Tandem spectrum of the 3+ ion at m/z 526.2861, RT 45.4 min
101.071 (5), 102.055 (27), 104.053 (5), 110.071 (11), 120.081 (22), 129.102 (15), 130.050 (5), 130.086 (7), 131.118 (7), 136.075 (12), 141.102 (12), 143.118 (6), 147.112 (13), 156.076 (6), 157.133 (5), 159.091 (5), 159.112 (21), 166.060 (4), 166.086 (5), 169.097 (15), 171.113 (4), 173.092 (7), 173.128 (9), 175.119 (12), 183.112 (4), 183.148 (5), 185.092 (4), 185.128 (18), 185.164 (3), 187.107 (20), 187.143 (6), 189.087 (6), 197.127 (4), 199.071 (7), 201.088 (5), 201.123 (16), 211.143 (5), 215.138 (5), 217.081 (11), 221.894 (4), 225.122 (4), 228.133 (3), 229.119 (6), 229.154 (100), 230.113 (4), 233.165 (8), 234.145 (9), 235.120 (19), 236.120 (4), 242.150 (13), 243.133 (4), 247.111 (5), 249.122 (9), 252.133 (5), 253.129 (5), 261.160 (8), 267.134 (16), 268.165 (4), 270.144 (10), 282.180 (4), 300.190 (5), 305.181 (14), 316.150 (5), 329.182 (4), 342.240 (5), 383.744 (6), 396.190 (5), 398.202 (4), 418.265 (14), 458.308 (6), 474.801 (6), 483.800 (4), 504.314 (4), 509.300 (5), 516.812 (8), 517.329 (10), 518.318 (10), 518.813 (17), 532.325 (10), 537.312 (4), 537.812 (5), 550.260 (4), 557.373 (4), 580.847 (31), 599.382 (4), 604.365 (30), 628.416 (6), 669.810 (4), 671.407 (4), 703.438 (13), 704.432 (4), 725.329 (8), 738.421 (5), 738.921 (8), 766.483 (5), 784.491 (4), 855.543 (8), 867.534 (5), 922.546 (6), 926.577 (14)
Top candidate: LQSSLESEVSVLASK, 0.99
Chemical formula: C67H117N17O26 | Calculated monoisotopic mass: 1575.8356 Da | Mass error: +0.6 ppm | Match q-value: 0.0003 | Species: Homo sapiens
Fragment ions:
604.365,y6
102.055,Imm-E
201.123,y4-NH3²⁺
129.102,y1-H2O
305.181,y3
418.265,y4
242.150,b2
703.438,y7
147.112,y1
517.329,y5
234.145,y2
130.086,y1-NH3
101.071,Imm-Q
398.202,b4-H2O
225.122,b2-NH3
329.182,b3

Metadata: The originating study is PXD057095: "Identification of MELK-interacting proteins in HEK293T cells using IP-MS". The sample was taken from Homo sapiens. The peptides result from digestion with trypsin. Instrument: Q Exactive HF, HCD.